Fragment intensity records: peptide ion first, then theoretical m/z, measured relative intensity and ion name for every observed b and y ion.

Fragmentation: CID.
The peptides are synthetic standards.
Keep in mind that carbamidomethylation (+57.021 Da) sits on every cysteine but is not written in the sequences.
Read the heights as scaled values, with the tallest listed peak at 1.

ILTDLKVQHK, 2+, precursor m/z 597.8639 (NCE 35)
moz=484.780, rel_int=1.00, label=y8++
moz=968.552, rel_int=0.50, label=y8
moz=511.299, rel_int=0.33, label=y4
moz=541.322, rel_int=0.33, label=y9++
moz=752.478, rel_int=0.30, label=y6
moz=524.811, rel_int=0.28, label=b9++
moz=1048.615, rel_int=0.27, label=b9
moz=443.250, rel_int=0.22, label=b4
moz=639.394, rel_int=0.22, label=y5
moz=911.556, rel_int=0.18, label=b8
moz=867.505, rel_int=0.17, label=y7
moz=376.742, rel_int=0.16, label=y6++
moz=227.175, rel_int=0.15, label=b2
moz=783.497, rel_int=0.15, label=b7
moz=556.334, rel_int=0.13, label=b5
moz=412.230, rel_int=0.09, label=y3
moz=284.172, rel_int=0.08, label=y2
moz=684.429, rel_int=0.06, label=b6
moz=328.223, rel_int=0.05, label=b3
moz=434.256, rel_int=0.05, label=y7++
moz=456.282, rel_int=0.05, label=b8++
moz=392.252, rel_int=0.04, label=b7++
moz=320.200, rel_int=0.03, label=y5++
moz=342.718, rel_int=0.03, label=b6++
moz=1081.636, rel_int=0.02, label=y9

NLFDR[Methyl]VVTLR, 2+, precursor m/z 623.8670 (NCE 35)
moz=379.256, rel_int=1.00, label=y6++
moz=587.388, rel_int=0.24, label=y5
moz=1072.615, rel_int=0.20, label=b9
moz=858.483, rel_int=0.13, label=b7
moz=488.319, rel_int=0.12, label=y4
moz=959.531, rel_int=0.10, label=b8
moz=389.251, rel_int=0.07, label=y3
moz=375.203, rel_int=0.04, label=b3
moz=228.134, rel_int=0.03, label=b2
moz=510.303, rel_int=0.03, label=y8++
moz=566.846, rel_int=0.03, label=y9++
moz=660.346, rel_int=0.03, label=b5
moz=759.415, rel_int=0.03, label=b6
moz=175.119, rel_int=0.02, label=y1
moz=288.203, rel_int=0.02, label=y2
moz=436.769, rel_int=0.02, label=y7++
moz=380.211, rel_int=0.01, label=b6++
moz=480.269, rel_int=0.01, label=b8++
moz=490.230, rel_int=0.01, label=b4

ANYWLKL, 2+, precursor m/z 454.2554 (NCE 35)
moz=722.424, rel_int=1.00, label=y5
moz=648.314, rel_int=0.89, label=b5
moz=776.409, rel_int=0.78, label=b6
moz=388.708, rel_int=0.74, label=b6++
moz=559.360, rel_int=0.64, label=y4
moz=373.281, rel_int=0.61, label=y3
moz=260.197, rel_int=0.54, label=y2
moz=186.087, rel_int=0.36, label=b2
moz=349.151, rel_int=0.32, label=b3
moz=361.715, rel_int=0.18, label=y5++
moz=535.230, rel_int=0.18, label=b4
moz=132.102, rel_int=0.17, label=y1
moz=418.737, rel_int=0.13, label=y6++
moz=280.184, rel_int=0.03, label=y4++
moz=836.466, rel_int=0.03, label=y6

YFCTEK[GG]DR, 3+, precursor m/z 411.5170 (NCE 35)
moz=461.706, rel_int=1.00, label=y6++
moz=535.240, rel_int=0.38, label=y7++
moz=311.139, rel_int=0.15, label=b2
moz=290.146, rel_int=0.14, label=y2
moz=381.691, rel_int=0.14, label=y5++
moz=532.284, rel_int=0.14, label=y3
moz=266.646, rel_int=0.07, label=y3++
moz=471.170, rel_int=0.07, label=b3
moz=175.119, rel_int=0.05, label=y1
moz=472.203, rel_int=0.05, label=b6++
moz=661.326, rel_int=0.05, label=y4
moz=331.167, rel_int=0.04, label=y4++
moz=529.716, rel_int=0.04, label=b7++
moz=762.374, rel_int=0.03, label=y5
moz=572.217, rel_int=0.02, label=b4
moz=701.260, rel_int=0.01, label=b5

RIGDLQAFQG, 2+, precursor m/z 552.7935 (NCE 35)
moz=515.277, rel_int=1.00, label=b9++
moz=451.248, rel_int=0.40, label=b8++
moz=901.489, rel_int=0.34, label=b8
moz=754.421, rel_int=0.27, label=b7
moz=683.383, rel_int=0.17, label=b6
moz=204.098, rel_int=0.10, label=y2
moz=442.241, rel_int=0.10, label=b4
moz=351.166, rel_int=0.08, label=y3
moz=377.714, rel_int=0.06, label=b7++
moz=422.203, rel_int=0.06, label=y4
moz=327.214, rel_int=0.02, label=b3
moz=342.195, rel_int=0.02, label=b6++
moz=270.192, rel_int=0.01, label=b2

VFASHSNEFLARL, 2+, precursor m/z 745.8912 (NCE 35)
moz=680.344, rel_int=1.00, label=b12++
moz=622.823, rel_int=0.41, label=y11++
moz=949.510, rel_int=0.41, label=y8
moz=543.788, rel_int=0.22, label=y9++
moz=587.304, rel_int=0.21, label=y10++
moz=696.357, rel_int=0.20, label=y12++
moz=862.478, rel_int=0.14, label=y7
moz=1086.569, rel_int=0.14, label=y9
moz=619.393, rel_int=0.13, label=y5
moz=629.304, rel_int=0.09, label=b6
moz=542.272, rel_int=0.08, label=b5
moz=1244.638, rel_int=0.08, label=y11
moz=1173.601, rel_int=0.07, label=y10
moz=472.324, rel_int=0.06, label=y4
moz=872.390, rel_int=0.06, label=b8
moz=359.240, rel_int=0.05, label=y3
moz=1132.542, rel_int=0.05, label=b10
moz=1019.458, rel_int=0.04, label=b9
moz=1203.579, rel_int=0.04, label=b11
moz=247.144, rel_int=0.03, label=b2
moz=288.203, rel_int=0.03, label=y2
moz=566.775, rel_int=0.03, label=b10++
moz=372.177, rel_int=0.02, label=b7++
moz=405.213, rel_int=0.02, label=b4
moz=602.293, rel_int=0.02, label=b11++
moz=318.181, rel_int=0.01, label=b3

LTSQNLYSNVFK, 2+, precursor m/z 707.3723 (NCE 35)
moz=757.388, rel_int=1.00, label=y6
moz=600.306, rel_int=0.57, label=y10++
moz=984.515, rel_int=0.50, label=y8
moz=594.325, rel_int=0.49, label=y5
moz=1199.605, rel_int=0.36, label=y10
moz=870.472, rel_int=0.33, label=y7
moz=294.181, rel_int=0.18, label=y2
moz=657.357, rel_int=0.16, label=b6
moz=507.293, rel_int=0.15, label=y4
moz=1120.563, rel_int=0.12, label=b10
moz=544.273, rel_int=0.10, label=b5
moz=650.830, rel_int=0.10, label=y11++
moz=820.420, rel_int=0.09, label=b7
moz=1112.573, rel_int=0.09, label=y9
moz=1267.632, rel_int=0.07, label=b11
moz=393.250, rel_int=0.06, label=y3
moz=556.790, rel_int=0.05, label=y9++
moz=430.230, rel_int=0.04, label=b4
moz=907.452, rel_int=0.04, label=b8
moz=215.139, rel_int=0.03, label=b2
moz=492.761, rel_int=0.02, label=y8++
moz=1021.495, rel_int=0.02, label=b9
moz=1300.653, rel_int=0.02, label=y11

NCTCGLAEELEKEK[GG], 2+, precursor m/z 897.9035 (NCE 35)
moz=840.882, rel_int=1.00, label=y13++
moz=760.420, rel_int=0.83, label=y5
moz=1089.542, rel_int=0.80, label=y8
moz=889.463, rel_int=0.69, label=y6
moz=1018.505, rel_int=0.57, label=y7
moz=518.293, rel_int=0.55, label=y3
moz=1534.651, rel_int=0.52, label=b13
moz=647.336, rel_int=0.51, label=y4
moz=1259.648, rel_int=0.41, label=y10
moz=1419.678, rel_int=0.31, label=y11
moz=1520.726, rel_int=0.27, label=y12
moz=1148.471, rel_int=0.25, label=b10
moz=1405.609, rel_int=0.25, label=b12
moz=1277.514, rel_int=0.24, label=b11
moz=390.198, rel_int=0.23, label=y2
moz=767.829, rel_int=0.23, label=b13++
moz=777.302, rel_int=0.23, label=b7
moz=630.328, rel_int=0.21, label=y10++
moz=706.265, rel_int=0.21, label=b6
moz=1202.626, rel_int=0.13, label=y9
moz=536.159, rel_int=0.11, label=b4
moz=1035.387, rel_int=0.11, label=b9
moz=376.129, rel_int=0.10, label=b3
moz=601.817, rel_int=0.10, label=y9++
moz=710.343, rel_int=0.10, label=y11++
moz=261.156, rel_int=0.08, label=y1
moz=275.081, rel_int=0.08, label=b2
moz=593.181, rel_int=0.08, label=b5
moz=703.308, rel_int=0.07, label=b12++
moz=545.275, rel_int=0.03, label=y8++
moz=906.344, rel_int=0.02, label=b8

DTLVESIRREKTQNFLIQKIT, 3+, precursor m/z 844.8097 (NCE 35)
moz=1086.592, rel_int=1.00, label=b18++
moz=1022.563, rel_int=0.60, label=b17++
moz=1150.640, rel_int=0.34, label=b19++
moz=966.021, rel_int=0.20, label=b16++
moz=909.479, rel_int=0.06, label=b15++

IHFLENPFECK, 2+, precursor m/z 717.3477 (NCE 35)
moz=1183.545, rel_int=1.00, label=y9
moz=1036.477, rel_int=0.34, label=y8
moz=660.806, rel_int=0.33, label=y10++
moz=251.150, rel_int=0.26, label=b2
moz=398.219, rel_int=0.25, label=b3
moz=794.350, rel_int=0.21, label=y6
moz=923.393, rel_int=0.20, label=y7
moz=680.307, rel_int=0.16, label=y5
moz=640.345, rel_int=0.13, label=b5
moz=754.388, rel_int=0.11, label=b6
moz=1127.552, rel_int=0.11, label=b9
moz=307.143, rel_int=0.06, label=y2
moz=511.303, rel_int=0.06, label=b4
moz=998.509, rel_int=0.04, label=b8
moz=426.224, rel_int=0.03, label=b7++
moz=436.186, rel_int=0.03, label=y3
moz=1287.583, rel_int=0.03, label=b10
moz=583.254, rel_int=0.01, label=y4